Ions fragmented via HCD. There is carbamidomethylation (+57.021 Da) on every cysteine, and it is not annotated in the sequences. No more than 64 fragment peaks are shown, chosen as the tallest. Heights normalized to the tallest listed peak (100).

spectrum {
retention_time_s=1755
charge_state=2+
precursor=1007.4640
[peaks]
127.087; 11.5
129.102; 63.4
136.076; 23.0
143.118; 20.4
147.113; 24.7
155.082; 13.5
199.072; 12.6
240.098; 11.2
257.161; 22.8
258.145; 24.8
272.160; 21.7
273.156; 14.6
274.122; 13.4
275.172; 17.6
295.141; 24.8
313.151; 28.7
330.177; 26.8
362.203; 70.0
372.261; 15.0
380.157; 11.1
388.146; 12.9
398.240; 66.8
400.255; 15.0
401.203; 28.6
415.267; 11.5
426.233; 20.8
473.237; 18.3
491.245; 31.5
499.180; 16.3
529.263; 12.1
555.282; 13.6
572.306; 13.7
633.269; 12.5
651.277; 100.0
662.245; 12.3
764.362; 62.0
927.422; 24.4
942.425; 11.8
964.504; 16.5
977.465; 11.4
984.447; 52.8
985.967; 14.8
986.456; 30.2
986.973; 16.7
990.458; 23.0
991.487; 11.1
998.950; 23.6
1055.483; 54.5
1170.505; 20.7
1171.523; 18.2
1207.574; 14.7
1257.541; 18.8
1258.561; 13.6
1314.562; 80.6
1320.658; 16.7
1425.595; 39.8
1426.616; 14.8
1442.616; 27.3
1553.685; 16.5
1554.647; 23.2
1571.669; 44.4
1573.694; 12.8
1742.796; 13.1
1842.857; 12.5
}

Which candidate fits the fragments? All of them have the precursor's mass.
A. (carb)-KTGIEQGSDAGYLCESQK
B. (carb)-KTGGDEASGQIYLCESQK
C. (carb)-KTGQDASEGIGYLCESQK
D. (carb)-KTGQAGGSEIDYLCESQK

A, peptide (carb)-KTGIEQGSDAGYLCESQK.

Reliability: confident, 99%
Assignments: y1-H2O+ (129.102) | imm(Y) (136.076) | y1+ (147.113) | y2-H2O+ (257.161) | y2-NH3+ (258.145) | int(TGI) (272.160) | b2+ (273.156) | int(LC) (274.122) | y2+ (275.172) | b3-NH3+ (313.151) | b3+ (330.177) | y3+ (362.203) | int(QGSD) (388.146) | int(TGIE) (401.203) | b4-NH3+ (426.233) | y4-H2O+ (473.237) | y4+ (491.245) | b5-NH3+ (555.282) | b5+ (572.306) | y5-H2O+ (633.269) | y5+ (651.277) | y6+ (764.362) | y7+ (927.422) | b9-NH3+ (942.425) | y8+ (984.447) | prec-NH3++ (998.950) | y9+ (1055.483) | y10+ (1170.505) | y11+ (1257.541) | y12+ (1314.562) | y13-NH3+ (1425.595) | y13+ (1442.616) | y14-NH3+ (1554.647) | y14+ (1571.669)